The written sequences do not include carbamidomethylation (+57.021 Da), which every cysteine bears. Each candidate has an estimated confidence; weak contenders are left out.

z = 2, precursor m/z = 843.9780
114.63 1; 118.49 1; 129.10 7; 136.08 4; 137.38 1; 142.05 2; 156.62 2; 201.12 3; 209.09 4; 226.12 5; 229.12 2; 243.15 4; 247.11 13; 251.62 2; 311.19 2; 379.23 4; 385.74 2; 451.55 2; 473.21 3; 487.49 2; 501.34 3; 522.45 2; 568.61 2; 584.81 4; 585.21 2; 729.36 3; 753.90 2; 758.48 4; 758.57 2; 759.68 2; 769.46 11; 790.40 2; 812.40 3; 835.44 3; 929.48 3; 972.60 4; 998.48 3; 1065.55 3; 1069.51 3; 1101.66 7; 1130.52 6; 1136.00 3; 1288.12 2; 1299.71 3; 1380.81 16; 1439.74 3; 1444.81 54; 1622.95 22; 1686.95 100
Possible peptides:
- KNPM[+15.9949]VETLGTVLQLK 0.90
Mods: oxidation on M4
Calculated mass: 1685.9386 Da
Precursor mass error: +1.7 ppm
Intensity explained: 62%
Cleavages seen: 6 of 14
Protein's organism: Homo sapiens
Order not fixed by the main ion series: K1-N2, P3-V5, T7-L8, G9-V11, Q13-K15
Fragment matches:
ion	m/z
p	1686.95
y13	1444.81
y13-CH4SO	1380.81
y1-H2O	129.10
y10	1101.66
b2-NH3	226.12
y9	972.60
b11-H2O 2+	584.81
b2	243.15
y7	758.48
y4	501.34
b12	1299.71
b8	929.48

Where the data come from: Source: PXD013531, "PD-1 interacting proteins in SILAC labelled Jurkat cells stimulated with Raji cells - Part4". The sample originates from Homo sapiens. Recorded for this sample: strain: Jurkat T cells with heavy-labelled Raji B cells; material: PD-1-OST affinity-purified complexes from cell lysate; extract: Strep-Tactin affinity purification. Protease: trypsin. Data acquired on Orbitrap Fusion Lumos. The peak lists were processed by MaxQuant, which moves fragments of known charge to their 1+ m/z.